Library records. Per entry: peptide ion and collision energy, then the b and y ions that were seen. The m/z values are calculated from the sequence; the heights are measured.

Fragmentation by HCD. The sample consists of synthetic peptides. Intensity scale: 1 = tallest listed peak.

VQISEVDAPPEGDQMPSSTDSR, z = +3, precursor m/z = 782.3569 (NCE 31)
175.119|0.17[y1] 228.134|0.45[b2] 341.218|0.10[b3] 375.175|0.20[y7(2+)] 428.250|0.04[b4] 557.293|0.06[b5] 565.258|0.13[y5] 652.290|0.13[y6]
656.361|0.01[b6] 703.796|0.10[y13(2+)] 749.342|1.00[y7] 752.323|0.80[y14(2+)] 771.388|0.04[b7] 842.425|0.11[b8] 880.383|0.06[y8] 1008.441|0.02[y9]
1036.531|0.01[b10] 1180.490|0.06[y11] 1222.595|0.02[b12] 1309.532|0.03[y12] 1406.585|0.10[y13] 1465.681|0.01[b14] 1596.721|0.01[b15]

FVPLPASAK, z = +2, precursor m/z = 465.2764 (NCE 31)
147.113|0.05[y1] 218.150|0.03[y2] 237.140|0.07[y5(2+)] 247.144|0.20[b2] 293.682|0.01[y6(2+)] 305.182|0.08[y3] 342.208|0.40[y7(2+)] 344.197|0.01[b3]
376.219|0.03[y4] 391.742|0.01[y8(2+)] 473.272|1.00[y5] 586.356|0.09[y6] 625.371|0.01[b6] 683.409|0.94[y7] 782.477|0.01[y8]

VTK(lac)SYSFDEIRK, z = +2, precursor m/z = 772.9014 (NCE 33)
147.113|0.07[y1] 201.123|0.10[b2] 303.214|0.08[y2] 401.239|0.05[b3] 416.298|0.14[y3] 488.271|0.04[b4] 529.269|0.05[y8(2+)] 545.341|0.19[y4]
572.785|0.02[y9(2+)] 660.367|0.14[y5] 672.843|0.17[y10(2+)] 723.367|0.13[y11(2+)] 807.436|0.18[y6] 894.468|0.51[y7] 1057.531|0.49[y8] 1144.563|1.00[y9]
1344.679|0.28[y10] 1398.690|0.02[b11] 1445.727|0.05[y11]

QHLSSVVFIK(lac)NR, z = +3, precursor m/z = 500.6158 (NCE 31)
175.119|0.70[y1] 245.143|0.01[y3(2+)] 266.125|0.12[b2] 289.162|0.19[y2] 301.685|0.15[y4(2+)] 375.219|0.08[y5(2+)] 379.209|0.04[b3] 466.241|0.02[b4]
489.278|1.00[y3] 553.273|0.20[b5] 602.362|0.91[y4] 606.343|0.03[b10(2+)] 652.341|0.24[b6] 749.430|0.92[y5] 751.410|0.36[b7] 848.499|0.28[y6]
898.478|0.04[b8]

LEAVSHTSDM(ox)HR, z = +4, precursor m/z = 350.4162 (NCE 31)
156.593|0.11[y2(2+)] 175.119|0.38[y1] 230.110|0.49[y3(2+)] 243.134|0.40[b2] 287.624|0.05[y4(2+)] 300.464|0.04[y7(3+)] 312.178|0.31[y2] 314.171|0.06[b3]
329.475|0.22[y8(3+)] 331.140|0.14[y5(2+)] 362.498|0.22[y9(3+)] 381.664|0.24[y6(2+)] 386.177|0.21[y10(3+)] 413.239|0.34[b4] 450.193|0.43[y7(2+)] 459.213|0.12[y3]
470.722|0.01[b9(2+)] 493.709|1.00[y8(2+)] 500.271|0.01[b5] 543.243|0.32[y9(2+)] 544.240|0.12[b10(2+)] 574.240|0.10[y4] 578.762|0.13[y10(2+)] 661.272|0.19[y5]
762.320|0.30[y6] 825.410|0.01[b8] 899.379|0.01[y7] 986.411|0.01[y8]

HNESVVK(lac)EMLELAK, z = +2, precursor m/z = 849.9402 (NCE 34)
147.113|0.48[y1] 218.150|0.50[y2] 252.109|1.00[b2] 331.234|0.46[y3] 381.152|0.30[b3] 433.722|0.19[b7(2+)] 460.277|0.25[y4] 468.184|0.20[b4]
498.243|0.32[b8(2+)] 563.763|0.10[b9(2+)] 567.252|0.30[b5] 573.361|0.15[y5] 620.306|0.05[b10(2+)] 666.321|0.49[b6] 704.401|0.17[y6] 833.444|0.18[y7]
866.437|0.26[b7] 995.479|0.62[b8] 1033.560|0.32[y8] 1126.520|0.43[b9] 1132.628|0.25[y9] 1231.697|0.07[y10] 1239.604|0.16[b10] 1318.729|0.17[y11]
1368.646|0.32[b11] 1447.771|0.22[y12] 1481.730|0.08[b12] 1561.814|0.18[y13]

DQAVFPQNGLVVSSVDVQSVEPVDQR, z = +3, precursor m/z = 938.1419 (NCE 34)
175.119|0.15[y1] 244.093|0.59[b2] 303.178|0.92[y2] 307.666|0.02[y5(2+)] 315.130|1.00[b3] 414.198|0.39[b4] 418.204|0.08[y3] 465.238|0.02[y8(2+)]
561.267|0.15[b5] 614.326|0.89[y5] 743.368|0.47[y6] 842.437|0.24[y7] 929.469|0.49[y8] 957.442|0.03[b9] 1057.527|0.34[y9] 1070.526|0.07[b10]
1156.596|0.16[y10] 1169.595|0.05[b11] 1268.663|0.03[b12] 1271.623|0.24[y11] 1370.691|0.06[y12] 1457.723|0.06[y13] 1544.755|0.13[y14] 1643.823|0.09[y15]
1742.892|0.03[y16] 1912.997|0.02[y18]

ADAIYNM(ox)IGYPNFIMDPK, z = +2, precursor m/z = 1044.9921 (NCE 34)
147.113|0.66[y1] 187.071|0.32[b2] 244.166|1.00[y2] 258.108|0.40[b3] 371.193|0.24[b4] 490.233|0.27[y4] 961.481|0.50[y8]

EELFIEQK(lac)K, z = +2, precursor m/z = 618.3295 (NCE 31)
147.113|0.47[y1] 259.092|0.99[b2] 347.229|0.43[y2] 372.177|0.19[b3] 475.287|0.13[y3] 489.287|0.11[y7(2+)] 519.245|0.32[b4] 604.330|1.00[y4]
717.414|0.92[y5] 864.483|0.96[y6] 977.567|0.19[y7] 1106.609|0.02[y8]

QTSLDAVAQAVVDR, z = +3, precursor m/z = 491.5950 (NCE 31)
175.119|0.65[y1] 195.111|0.01[y3(2+)] 230.114|0.06[b2] 244.645|0.03[y4(2+)] 280.164|0.01[y5(2+)] 290.146|0.17[y2] 317.146|0.03[b3] 389.214|0.46[y3]
429.246|0.01[y8(2+)] 430.230|0.06[b4] 488.283|0.59[y4] 522.278|0.02[y10(2+)] 545.257|0.10[b5] 559.320|1.00[y5] 616.294|0.37[b6] 687.378|0.47[y6]
715.362|0.16[b7] 758.416|0.37[y7] 786.399|0.06[b8] 914.458|0.01[b9] 1043.548|0.01[y10]